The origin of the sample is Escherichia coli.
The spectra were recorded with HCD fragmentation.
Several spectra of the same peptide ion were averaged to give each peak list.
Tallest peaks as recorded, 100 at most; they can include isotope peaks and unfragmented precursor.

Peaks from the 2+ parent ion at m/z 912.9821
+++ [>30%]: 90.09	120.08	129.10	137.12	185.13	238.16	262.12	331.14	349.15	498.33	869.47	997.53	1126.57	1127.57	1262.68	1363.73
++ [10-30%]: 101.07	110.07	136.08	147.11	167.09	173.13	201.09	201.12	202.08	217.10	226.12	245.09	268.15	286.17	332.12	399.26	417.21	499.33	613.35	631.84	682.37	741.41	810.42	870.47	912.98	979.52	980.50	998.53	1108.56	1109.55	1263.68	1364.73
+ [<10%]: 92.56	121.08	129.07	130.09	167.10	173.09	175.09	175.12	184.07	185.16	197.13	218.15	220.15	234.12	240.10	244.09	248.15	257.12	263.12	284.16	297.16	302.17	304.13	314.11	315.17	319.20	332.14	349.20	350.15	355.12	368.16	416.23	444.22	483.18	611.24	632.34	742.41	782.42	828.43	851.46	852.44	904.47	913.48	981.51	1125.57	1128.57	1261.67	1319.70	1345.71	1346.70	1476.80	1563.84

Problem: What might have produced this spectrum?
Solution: FNSLTK(+8.01)EQQQDVITR(+10.01) [very strong, 99%]

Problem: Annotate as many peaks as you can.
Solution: y1 (185.13), y2 (286.17), y3 (399.26), y4 (498.33), y5 (613.35), y6 (741.41), y7 (869.47), y8 (997.53), y9 (1126.57), y10 (1262.68), y10 2+ (631.84), y11 (1363.73), y11 2+ (682.37), y12 (1476.80), y13 (1563.84), y13 2+ (782.42), b2 (262.12), b3 (349.15), b7 (828.43), y7-H2O (851.46), y7-NH3 (852.44), y8-H2O (979.52), y8-NH3 (980.50), y9-H2O (1108.56), y11-H2O (1345.71), b2-NH3 (245.09), b3-H2O (331.14), b3-NH3 (332.12), b4-H2O (444.22), b7-H2O (810.42), a2 (234.12), precursor-NH3 2+ (904.47), precursor 2+ (912.98), internal SL-CO (173.13), internal NS-H2O (184.07), internal SL (201.12), internal NS (202.08), internal TK(+8.01)-H2O (220.15), internal TK(+8.01) (238.16), internal QD (244.09), internal QQ (257.12), internal SLT-H2O (284.16), internal NSL-H2O (297.16), internal SLT (302.17), internal NSL (315.17), Q immonium (101.07), F immonium (120.08), F immonium iso1 (121.08), b2 iso1 (263.12), b3-H2O iso1 (332.14), b3 iso1 (350.15), y4 iso1 (499.33), y10 2+ iso1 (632.34), y6 iso1 (742.41), y7 iso1 (870.47), precursor 2+ iso1 (913.48), y8-NH3 iso1 (981.51), y8 iso1 (998.53), y9-H2O iso1 (1109.55), y9 iso1 (1127.57), y9 iso2 (1128.57), y10 iso1 (1263.68), y11-H2O iso1 (1346.70), y11 iso1 (1364.73)

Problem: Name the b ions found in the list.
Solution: b2, b3 and b7.